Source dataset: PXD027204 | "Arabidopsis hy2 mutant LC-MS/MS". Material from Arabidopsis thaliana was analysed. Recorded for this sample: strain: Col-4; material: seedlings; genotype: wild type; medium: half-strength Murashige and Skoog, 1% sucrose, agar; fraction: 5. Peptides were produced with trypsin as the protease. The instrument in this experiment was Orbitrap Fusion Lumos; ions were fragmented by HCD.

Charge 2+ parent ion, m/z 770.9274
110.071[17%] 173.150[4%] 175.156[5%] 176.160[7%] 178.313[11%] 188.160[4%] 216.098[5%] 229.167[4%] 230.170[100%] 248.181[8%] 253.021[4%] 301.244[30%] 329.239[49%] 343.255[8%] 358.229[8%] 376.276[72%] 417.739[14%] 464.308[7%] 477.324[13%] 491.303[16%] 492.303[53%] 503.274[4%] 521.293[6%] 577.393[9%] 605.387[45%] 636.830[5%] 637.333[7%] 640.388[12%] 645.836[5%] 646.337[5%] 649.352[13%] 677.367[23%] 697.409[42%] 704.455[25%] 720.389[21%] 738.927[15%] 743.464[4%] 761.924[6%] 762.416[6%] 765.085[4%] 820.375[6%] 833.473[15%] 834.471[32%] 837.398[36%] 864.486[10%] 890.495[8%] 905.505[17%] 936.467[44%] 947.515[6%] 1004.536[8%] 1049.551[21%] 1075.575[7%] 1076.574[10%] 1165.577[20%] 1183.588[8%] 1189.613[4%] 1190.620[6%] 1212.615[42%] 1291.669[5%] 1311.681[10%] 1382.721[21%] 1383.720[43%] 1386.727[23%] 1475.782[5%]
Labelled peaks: tag ion (230.170), a1 (301.244), b1 (329.239), y1 (376.276), a2 (464.308), y2 (491.303), b2 (492.303), a3 (577.393), b3 (605.387), y4 (677.367), b4 (704.455), p-H2O++ (761.924), p-NH3++ (762.416), y5-NH3 (820.375), y5 (837.398), b5 (864.486), y6 (936.467), y7 (1049.551), b8 (1165.577), y8 (1212.615)
Best hit: [TMT6plex]-VYIVC[Carbamidomethyl]GEDK[TMT6plex]
Probability: 99%
Formula: C63[13C]8H115N13[15N]2O20S
Monoisotopic mass: 1539.8373 Da
Precursor mass error: +1.9 ppm
Matched intensity: 56%
Measured neutral mass: 1539.840 Da